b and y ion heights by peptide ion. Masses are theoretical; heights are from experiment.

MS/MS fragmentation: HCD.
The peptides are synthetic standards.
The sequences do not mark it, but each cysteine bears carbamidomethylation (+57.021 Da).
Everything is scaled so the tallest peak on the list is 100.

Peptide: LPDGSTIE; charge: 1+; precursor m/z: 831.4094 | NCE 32
211.144 <14%> b2; 261.145 <4%> y2
326.171 <11%> b3; 383.193 <12%> b4
470.225 <12%> b5; 571.272 <30%> b6
684.356 <17%> b7; 718.325 <100%> y7

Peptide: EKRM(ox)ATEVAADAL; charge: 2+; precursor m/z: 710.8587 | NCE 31
132.102 <6%> y1; 203.139 <14%> y2
318.166 <4%> y3; 431.708 <4%> b7^2
460.240 <4%> y5; 481.242 <18%> b8^2
516.761 <29%> b9^2; 552.279 <22%> b10^2
609.793 <100%> b11^2; 632.318 <4%> b5
645.311 <29%> b12^2; 733.366 <2%> b6
862.409 <10%> b7; 961.477 <16%> b8
1032.514 <12%> b9; 1103.551 <8%> b10
1218.578 <6%> b11

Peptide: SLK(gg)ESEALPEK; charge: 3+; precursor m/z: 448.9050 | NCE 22
147.113 <7%> y1; 187.108 <4%> y3^2
201.123 <21%> b2; 222.134 <1%> b3^2
243.650 <4%> y4^2; 276.155 <3%> y2
279.168 <3%> y5^2; 286.656 <4%> b4^2
330.172 <3%> b5^2; 373.208 <100%> y3
387.206 <5%> y7^2; 394.693 <8%> b6^2
430.211 <7%> b7^2; 443.261 <10%> b3
486.292 <27%> y4; 486.753 <2%> b8^2
535.280 <4%> b9^2; 557.329 <62%> y5
572.304 <14%> b4; 572.796 <77%> y9^2
629.338 <7%> y10^2; 686.372 <16%> y6
773.404 <12%> y7; 788.378 <6%> b6
859.416 <29%> b7; 902.447 <2%> y8

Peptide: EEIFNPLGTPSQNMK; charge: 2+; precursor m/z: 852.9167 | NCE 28
147.113 <2%> y1; 259.092 <30%> b2
372.177 <24%> b3; 392.196 <3%> y3
519.245 <6%> b4; 536.776 <14%> y10^2
593.798 <5%> y11^2; 633.288 <11%> b5
704.340 <45%> y6; 805.387 <13%> y7
843.425 <10%> b7; 862.409 <39%> y8
975.493 <10%> y9; 1001.494 <2%> b9
1072.546 <100%> y10; 1186.589 <20%> y11
1333.657 <12%> y12

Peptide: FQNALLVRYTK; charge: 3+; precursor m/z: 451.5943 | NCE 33
147.113 <66%> y1; 248.160 <9%> y2
276.134 <26%> b2; 333.700 <5%> y5^2
390.177 <8%> b3; 390.242 <19%> y6^2
411.224 <9%> y3; 446.784 <26%> y7^2
461.214 <7%> b4; 482.303 <23%> y8^2
539.324 <33%> y9^2; 567.325 <25%> y4
603.354 <8%> y10^2; 666.393 <66%> y5
779.477 <100%> y6; 892.561 <59%> y7
963.599 <17%> y8

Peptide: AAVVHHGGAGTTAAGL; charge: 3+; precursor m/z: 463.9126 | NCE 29
132.102 <79%> y1; 143.081 <10%> b2
189.123 <100%> y2; 242.150 <16%> b3
260.160 <11%> y3; 341.218 <3%> b4
365.193 <2%> b8^2; 400.712 <7%> b9^2
429.222 <13%> b10^2; 478.277 <5%> b5
479.746 <23%> b11^2; 530.270 <56%> b12^2
565.789 <43%> b13^2; 601.307 <16%> b14^2
615.336 <7%> b6; 629.818 <11%> b15^2
729.379 <3%> b8; 800.416 <7%> b9
857.438 <7%> b10; 958.485 <3%> b11
1059.533 <2%> b12

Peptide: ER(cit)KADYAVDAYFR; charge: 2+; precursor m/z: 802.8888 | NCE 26
175.119 <4%> y1; 287.135 <12%> b2
322.187 <4%> y2; 415.230 <3%> b3
485.251 <5%> y3; 486.267 <8%> b4
556.288 <23%> y4; 601.294 <7%> b5
659.825 <100%> y11^2; 671.315 <17%> y5
738.367 <16%> y12^2; 764.357 <4%> b6
770.383 <17%> y6; 835.394 <1%> b7
841.420 <25%> y7; 934.463 <2%> b8
1004.484 <24%> y8; 1049.490 <5%> b9
1119.510 <27%> y9; 1120.527 <11%> b10
1190.548 <45%> y10; 1318.643 <30%> y11

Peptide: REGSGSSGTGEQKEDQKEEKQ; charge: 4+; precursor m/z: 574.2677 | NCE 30
147.076 <16%> y1; 275.171 <5%> y2
287.633 <2%> b6^2; 331.179 <3%> y5^2
343.172 <1%> b3; 395.209 <18%> y6^2
404.214 <3%> y3; 410.183 <3%> b9^2
430.204 <4%> b4; 452.722 <2%> y7^2
487.226 <18%> b5; 492.571 <6%> y12^3
517.243 <1%> y8^2; 526.253 <8%> y13^3
533.257 <8%> y4; 545.260 <8%> y14^3
574.258 <100%> b6; 581.291 <5%> y9^2
603.282 <2%> y16^3; 631.292 <3%> b13^2
645.320 <5%> y10^2; 661.290 <8%> b7
673.966 <1%> b19^3; 695.813 <2%> b14^2
709.842 <4%> y11^2; 716.665 <11%> b20^3
718.311 <15%> b8; 738.352 <25%> y12^2
753.327 <22%> b15^2; 788.876 <9%> y13^2
817.387 <12%> y14^2; 819.359 <3%> b9
860.903 <5%> y15^2; 876.381 <1%> b10
904.437 <1%> y7; 1005.423 <2%> b11
1033.480 <1%> y8; 1133.482 <1%> b12

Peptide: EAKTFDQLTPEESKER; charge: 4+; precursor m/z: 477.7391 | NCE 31
175.119 <6%> y1; 260.148 <4%> y4^2
292.147 <4%> y7^3; 304.162 <3%> y2
325.830 <2%> y8^3; 389.190 <3%> y6^2
432.257 <2%> y3; 437.717 <100%> y7^2
488.241 <41%> y8^2; 519.289 <9%> y4
544.783 <4%> y9^2; 648.331 <14%> y5
692.325 <4%> b6; 777.374 <12%> y6
820.384 <2%> b7; 874.427 <15%> y7
975.474 <1%> y8

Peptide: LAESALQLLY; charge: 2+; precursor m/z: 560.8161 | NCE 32
182.081 <100%> y1; 185.128 <19%> b2
295.165 <38%> y2; 401.203 <9%> b4
472.240 <29%> b5; 585.324 <30%> b6
713.383 <79%> b7; 826.467 <43%> b8

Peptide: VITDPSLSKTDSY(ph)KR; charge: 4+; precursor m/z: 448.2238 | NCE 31
175.119 <8%> y1; 213.160 <11%> b2
303.214 <2%> y2; 317.141 <6%> y4^2
374.655 <1%> y5^2; 422.203 <1%> y10^3
425.179 <3%> y6^2; 429.234 <1%> b4
454.554 <83%> y11^3; 489.226 <6%> y7^2
492.896 <3%> y12^3; 532.742 <23%> y8^2
546.244 <2%> y3; 589.284 <27%> y9^2
632.800 <58%> y10^2; 681.327 <100%> y11^2
738.840 <8%> y12^2; 748.303 <9%> y5
789.364 <8%> y13^2; 849.350 <20%> y6
977.445 <5%> y7; 1064.477 <9%> y8
1177.561 <1%> y9

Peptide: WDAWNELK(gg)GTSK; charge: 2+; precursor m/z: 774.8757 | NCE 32
147.113 <12%> y1; 234.145 <19%> y2
302.114 <67%> b2; 335.193 <8%> y3
373.151 <52%> b3; 392.214 <63%> y4
559.230 <7%> b4; 588.804 <5%> y9^2
634.352 <52%> y5; 747.436 <44%> y6
802.315 <4%> b6; 876.479 <37%> y7
990.521 <100%> y8; 1176.601 <41%> y9
1247.638 <32%> y10; 1362.665 <21%> y11

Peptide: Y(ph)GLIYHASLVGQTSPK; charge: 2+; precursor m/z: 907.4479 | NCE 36
147.113 <38%> y1; 244.166 <100%> y2
301.058 <28%> b2; 331.198 <27%> y3
414.142 <40%> b3; 432.245 <5%> y4
527.227 <5%> b4; 562.807 <9%> y11^2
617.325 <31%> y6; 644.338 <3%> y12^2
716.394 <14%> y7; 827.349 <27%> b6
829.478 <3%> y8; 898.386 <16%> b7
916.510 <26%> y9; 985.418 <10%> b8
987.547 <38%> y10; 1098.502 <4%> b9
1124.606 <29%> y11; 1197.570 <14%> b10
1287.669 <13%> y12; 1382.650 <3%> b12

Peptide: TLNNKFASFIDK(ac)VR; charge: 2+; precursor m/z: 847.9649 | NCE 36
175.119 <23%> y1; 215.139 <19%> b2
274.187 <3%> y2; 329.182 <7%> b3
443.225 <3%> b4; 444.293 <44%> y3
559.320 <14%> y4; 571.320 <2%> b5
626.856 <2%> y10^2; 672.404 <9%> y5
718.388 <6%> b6; 819.472 <16%> y6
906.504 <44%> y7; 977.541 <91%> y8
1124.610 <100%> y9; 1252.705 <19%> y10
1366.748 <9%> y11; 1480.791 <7%> y12